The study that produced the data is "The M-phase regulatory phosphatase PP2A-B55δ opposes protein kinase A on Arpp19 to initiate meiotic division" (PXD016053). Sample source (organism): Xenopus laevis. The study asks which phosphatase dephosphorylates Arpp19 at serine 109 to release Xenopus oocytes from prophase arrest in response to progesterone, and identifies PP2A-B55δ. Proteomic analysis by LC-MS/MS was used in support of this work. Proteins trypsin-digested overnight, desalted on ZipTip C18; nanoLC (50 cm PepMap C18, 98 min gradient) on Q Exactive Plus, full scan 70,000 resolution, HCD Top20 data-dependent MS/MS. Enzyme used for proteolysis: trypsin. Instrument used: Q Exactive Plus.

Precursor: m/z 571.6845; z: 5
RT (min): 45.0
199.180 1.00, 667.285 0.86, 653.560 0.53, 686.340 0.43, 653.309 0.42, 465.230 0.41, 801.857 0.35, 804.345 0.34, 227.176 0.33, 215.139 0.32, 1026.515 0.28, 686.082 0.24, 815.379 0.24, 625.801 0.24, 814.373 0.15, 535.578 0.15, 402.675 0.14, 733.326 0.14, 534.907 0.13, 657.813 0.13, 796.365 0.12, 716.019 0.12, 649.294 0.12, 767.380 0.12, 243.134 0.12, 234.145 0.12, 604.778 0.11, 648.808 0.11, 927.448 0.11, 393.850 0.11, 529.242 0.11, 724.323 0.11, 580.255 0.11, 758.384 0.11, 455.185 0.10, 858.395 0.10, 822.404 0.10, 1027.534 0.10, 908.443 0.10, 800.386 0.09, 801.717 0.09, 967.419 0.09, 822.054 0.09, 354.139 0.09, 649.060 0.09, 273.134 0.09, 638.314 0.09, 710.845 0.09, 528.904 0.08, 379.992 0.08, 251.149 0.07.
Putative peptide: ILETDHFALVLHEQIQYHSDGSSSK - 99%
Mods: none; Formula: C126H192N34O42; Precursor error: -2.5 ppm; Bond coverage: 13 of 24; Order not fixed by the main ion series: E3-H6, F7-A8, L9-V10, E13-Q14, I15-Q16, G21-S23, S24-K25
Fragment assignments: 199.180 a2 | 667.285 y7 | 465.230 y5 | 801.857 y14++ | 804.345 y8 | 227.176 b2 | 215.139 internal-LE-CO | 402.675 y8++ | 733.326 y13++ | 534.907 y14+++ | 716.019 y19+++ | 243.134 internal-LE | 234.145 y2 | 604.778 y11++ | 927.448 b8 | 724.323 y13-H2O++ | 580.255 y6 | 858.395 y15++ | 967.419 y9 | 354.139 internal-TDH | 251.149 internal-LH